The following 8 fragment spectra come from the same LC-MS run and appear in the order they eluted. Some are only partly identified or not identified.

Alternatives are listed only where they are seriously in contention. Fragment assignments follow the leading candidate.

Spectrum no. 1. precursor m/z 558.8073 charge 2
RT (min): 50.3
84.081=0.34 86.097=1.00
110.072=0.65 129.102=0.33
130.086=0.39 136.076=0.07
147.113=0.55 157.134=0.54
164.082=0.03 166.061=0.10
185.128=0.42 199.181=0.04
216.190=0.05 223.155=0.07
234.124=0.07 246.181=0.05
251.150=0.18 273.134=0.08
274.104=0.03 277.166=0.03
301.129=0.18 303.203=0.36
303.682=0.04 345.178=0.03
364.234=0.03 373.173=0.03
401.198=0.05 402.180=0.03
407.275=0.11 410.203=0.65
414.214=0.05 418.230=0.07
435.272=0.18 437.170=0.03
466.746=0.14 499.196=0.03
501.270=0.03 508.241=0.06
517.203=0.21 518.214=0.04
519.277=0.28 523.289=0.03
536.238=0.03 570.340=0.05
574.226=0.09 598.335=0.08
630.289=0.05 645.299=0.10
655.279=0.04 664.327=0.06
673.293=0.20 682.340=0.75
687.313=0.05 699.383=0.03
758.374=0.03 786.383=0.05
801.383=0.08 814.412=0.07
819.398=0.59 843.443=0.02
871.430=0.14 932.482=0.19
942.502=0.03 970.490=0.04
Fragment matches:
y1 147.113
y2 246.181
y3 303.203
y4 418.230
y5 519.277
y6 682.340
y7 819.398
y7^2 410.203
y8 932.482
y8^2 466.746
y9^2 523.289
b2 185.128
b4 435.272
b5 598.335
b6 699.383
b7 814.412
b8 871.430
b9 970.490
y1-H2O 129.102
y1-NH3 130.086
y4-NH3 401.198
y5-H2O 501.270
y6-H2O 664.327
y7-H2O 801.383
a2 157.134
a4 407.275
a5 570.340
a9 942.502
internal IH-CO 223.155
internal IH 251.150
internal HY-CO 273.134
internal TDG 274.104
internal HY 301.129
internal LIH 364.234
internal TDGV 373.173
internal HYT 402.180
internal IHY 414.214
internal YTDG 437.170
internal HYTD 517.203
Imm-K-NH3 84.081
Imm-L/I 86.097
Imm-H 110.072
Imm-Y 136.076
Sequence: ALIHYTDGVK
Certainty: secure
Competing matches: none
Modifications: none
Calculated monoisotopic mass: 1115.5975 Da
Error: +2.3 ppm
Explained intensity: 89%
Backbone bonds with an ion: 9 of 9
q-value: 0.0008
Order taken from the database: none

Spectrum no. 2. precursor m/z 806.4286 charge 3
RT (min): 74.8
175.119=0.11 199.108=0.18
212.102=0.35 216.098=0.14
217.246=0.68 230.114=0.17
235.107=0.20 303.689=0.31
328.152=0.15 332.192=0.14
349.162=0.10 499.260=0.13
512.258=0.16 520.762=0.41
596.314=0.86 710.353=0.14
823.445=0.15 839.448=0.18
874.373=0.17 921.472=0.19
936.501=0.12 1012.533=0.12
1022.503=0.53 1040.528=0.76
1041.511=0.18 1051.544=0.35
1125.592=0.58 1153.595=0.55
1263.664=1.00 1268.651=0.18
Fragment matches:
y4 499.260
y5 596.314
y6 710.353
y7 823.445
y11 1263.664
b7 839.448
b9 1040.528
b9^2 520.762
b10 1153.595
b3-H2O^2 175.119
b9-H2O 1022.503
b9-NH3^2 512.258
a9 1012.533
internal PN 212.102
internal NT 216.098
internal NPH 349.162
Sequence: RLPNWTANSIPETLLNPHNTK isolated at M+1
Certainty: probable
Competing matches: none
Modifications: none
Calculated monoisotopic mass: 2415.2659 Da
Explained intensity: 61%
Backbone bonds with an ion: 7 of 20
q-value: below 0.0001
Order taken from the database: R1-A7, N8-S9, P11-L14, H18-K21

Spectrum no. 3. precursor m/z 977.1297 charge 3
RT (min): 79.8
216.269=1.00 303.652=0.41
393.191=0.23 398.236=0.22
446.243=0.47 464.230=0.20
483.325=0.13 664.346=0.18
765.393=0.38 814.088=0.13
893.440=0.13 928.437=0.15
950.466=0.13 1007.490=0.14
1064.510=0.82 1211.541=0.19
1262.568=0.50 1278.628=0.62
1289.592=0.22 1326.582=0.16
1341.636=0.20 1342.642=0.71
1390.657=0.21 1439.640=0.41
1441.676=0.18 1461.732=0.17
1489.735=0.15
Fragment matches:
y3 393.191
y4 464.230
y6 664.346
y7 765.393
y8 893.440
y9 950.466
y10 1007.490
y11 1064.510
y12 1211.541
y13 1326.582
y14 1439.640
b12 1289.592
b13 1390.657
b14 1489.735
y13-CH4SO 1262.568
a14 1461.732
Sequence: SVLNEGEREFGATVIDM(ox)GGGQTTVASMR isolated at M+1
Certainty: probable
Competing matches: none
Modifications: oxidation on M17
Calculated monoisotopic mass: 2927.3753 Da
Explained intensity: 50%
Backbone bonds with an ion: 13 of 27
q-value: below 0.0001
Order taken from the database: S1-A12, T23-V24, S26-R28

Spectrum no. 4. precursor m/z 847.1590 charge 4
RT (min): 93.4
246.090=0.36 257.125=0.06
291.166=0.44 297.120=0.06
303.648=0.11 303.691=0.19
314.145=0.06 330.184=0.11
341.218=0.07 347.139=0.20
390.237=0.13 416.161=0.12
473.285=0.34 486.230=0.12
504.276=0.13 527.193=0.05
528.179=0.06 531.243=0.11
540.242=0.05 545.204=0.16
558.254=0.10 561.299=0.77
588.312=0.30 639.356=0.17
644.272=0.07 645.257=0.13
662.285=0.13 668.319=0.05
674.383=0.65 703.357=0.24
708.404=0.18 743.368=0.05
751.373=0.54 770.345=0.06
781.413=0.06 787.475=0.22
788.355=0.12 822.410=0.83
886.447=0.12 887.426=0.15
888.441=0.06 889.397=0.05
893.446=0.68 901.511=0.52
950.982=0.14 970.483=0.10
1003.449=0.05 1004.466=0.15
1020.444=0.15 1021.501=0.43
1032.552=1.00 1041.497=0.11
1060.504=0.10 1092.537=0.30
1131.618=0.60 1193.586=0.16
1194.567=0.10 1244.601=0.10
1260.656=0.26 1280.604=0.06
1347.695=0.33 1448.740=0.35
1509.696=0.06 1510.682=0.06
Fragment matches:
y4 473.285
y5 588.312
y6 751.373
y7 822.410
y8 893.446
y9 1021.501
y10 1092.537
y11 1193.586
y12 1280.604
y14 1509.696
b3 330.184
b8 788.355
b9 887.426
b13 1244.601
y9-NH3 1004.466
b8-H2O 770.345
b10-H2O 970.483
b11-H2O 1041.497
internal AGQ 257.125
internal GQQ 314.145
internal QLV 341.218
Sequence: VMVSAGDQVTAGQQLVQYDNSTAQAAYDQAVR isolated at M+1
Certainty: probable
Competing matches: none
Modifications: none
Calculated monoisotopic mass: 3383.6052 Da
Explained intensity: 35%
Backbone bonds with an ion: 14 of 31
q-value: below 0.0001
Order taken from the database: V1-V3, S4-Q8, T10-Q13, Q14-Y18, D19-N20, Q29-R32

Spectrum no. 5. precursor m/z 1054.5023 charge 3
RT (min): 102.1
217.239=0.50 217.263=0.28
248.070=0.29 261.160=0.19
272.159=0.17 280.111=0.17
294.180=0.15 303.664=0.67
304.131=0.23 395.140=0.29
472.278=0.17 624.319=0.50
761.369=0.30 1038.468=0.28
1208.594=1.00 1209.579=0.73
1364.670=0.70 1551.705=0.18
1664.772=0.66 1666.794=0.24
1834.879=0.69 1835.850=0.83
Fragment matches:
y2 294.180
y5 624.319
y6 761.369
y8 1038.468
y10 1208.594
y12 1364.670
y15 1664.772
y17 1834.879
b3 272.159
b18-H2O 1835.850
internal SC(cam) 248.070
internal FI 261.160
Sequence: LASC(cam)FIDSM(ox)ATLGINGEGVGLNYHC(cam)GLFK isolated at M+1
Certainty: probable
Competing matches: none
Modifications: carbamidomethylation on C4, oxidation on M9 and carbamidomethylation on C25
Calculated monoisotopic mass: 3159.4828 Da
Explained intensity: 62%
Backbone bonds with an ion: 9 of 28
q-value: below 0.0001
Order taken from the database: L1-S3, C4-L12, G13-I14, N15-E17, G18-V19, G20-L21, N22-Y23, C25-L27, F28-K29

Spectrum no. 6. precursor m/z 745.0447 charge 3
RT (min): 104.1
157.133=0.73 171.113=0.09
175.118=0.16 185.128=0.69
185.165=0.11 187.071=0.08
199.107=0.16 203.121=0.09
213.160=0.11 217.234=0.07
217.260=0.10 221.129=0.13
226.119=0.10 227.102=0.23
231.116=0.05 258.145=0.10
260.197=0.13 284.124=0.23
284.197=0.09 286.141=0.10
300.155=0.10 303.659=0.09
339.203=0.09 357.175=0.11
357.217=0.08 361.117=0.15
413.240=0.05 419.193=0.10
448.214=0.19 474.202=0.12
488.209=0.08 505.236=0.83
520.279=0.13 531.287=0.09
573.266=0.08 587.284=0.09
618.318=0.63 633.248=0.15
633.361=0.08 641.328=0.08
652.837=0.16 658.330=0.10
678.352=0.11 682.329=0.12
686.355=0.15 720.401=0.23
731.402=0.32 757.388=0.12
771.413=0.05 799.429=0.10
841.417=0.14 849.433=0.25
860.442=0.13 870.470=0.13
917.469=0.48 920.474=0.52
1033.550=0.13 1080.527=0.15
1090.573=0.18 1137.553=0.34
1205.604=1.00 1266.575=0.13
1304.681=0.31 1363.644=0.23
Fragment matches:
y1 175.118
y4 448.214
y5 505.236
y6 618.318
y7 731.402
y8 860.442
y9 917.469
y10 1080.527
y11 1137.553
y12 1266.575
y13 1363.644
y13^2 682.329
b2 213.160
b5 573.266
b6 686.355
b7 799.429
b8 870.470
y5-NH3 488.209
a2 185.165
internal PEG 284.124
internal IIG 284.197
internal ADL 300.155
internal C(pam)AD 361.117
internal ADLL 413.240
internal LC(pam)AD 474.202
internal PEGYGE 633.248
Sequence: VLC(pam)ADLLAPEGYGEIIGGSER
Certainty: favoured
Competing matches: none

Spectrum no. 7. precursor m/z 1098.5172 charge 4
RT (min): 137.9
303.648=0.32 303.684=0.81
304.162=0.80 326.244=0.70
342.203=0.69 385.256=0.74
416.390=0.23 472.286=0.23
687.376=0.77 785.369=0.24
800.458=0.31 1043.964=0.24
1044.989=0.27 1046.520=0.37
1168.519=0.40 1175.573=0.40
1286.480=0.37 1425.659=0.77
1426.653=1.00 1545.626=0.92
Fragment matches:
y3 385.256
y4 472.286
y6 687.376
y7 800.458
y9 1046.520
y10 1175.573
y12 1425.659
b9 1168.519
b13-NH3 1545.626
y12+i 1426.653
Sequence: MFHFYNTNLSSGYIDYPNLTETELISYEDMLNTSLPR isolated at M+2
Certainty: uncertain
Competing matches: none

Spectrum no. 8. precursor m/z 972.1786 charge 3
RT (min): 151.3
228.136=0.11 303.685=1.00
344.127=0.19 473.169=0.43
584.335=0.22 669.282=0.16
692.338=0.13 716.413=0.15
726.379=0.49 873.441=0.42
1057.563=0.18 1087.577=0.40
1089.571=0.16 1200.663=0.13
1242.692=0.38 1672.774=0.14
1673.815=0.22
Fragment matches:
y6 726.379
y7 873.441
y9 1087.577
y10 1200.663
internal PMD 344.127
internal PMDE 473.169
Sequence: LAMTGAIKDNLLPMDEITIFGLDFFK isolated at M+1
Certainty: uncertain
Competing matches: LAMTGAIKDN(deam)LLPMDEITIFGLDFFK (outside chance)

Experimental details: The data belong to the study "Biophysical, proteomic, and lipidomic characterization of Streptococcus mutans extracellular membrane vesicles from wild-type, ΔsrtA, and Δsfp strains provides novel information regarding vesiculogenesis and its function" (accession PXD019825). This sample is of Streptococcus mutans serotype C origin. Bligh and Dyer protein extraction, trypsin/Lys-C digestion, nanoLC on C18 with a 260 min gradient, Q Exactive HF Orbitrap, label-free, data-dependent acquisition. The sample: material: cytoplasmic membrane; medium: Terleckyj defined medium; genotype: wild type. Proteolysis was carried out with trypsin. Analysis was carried out on Q Exactive HF.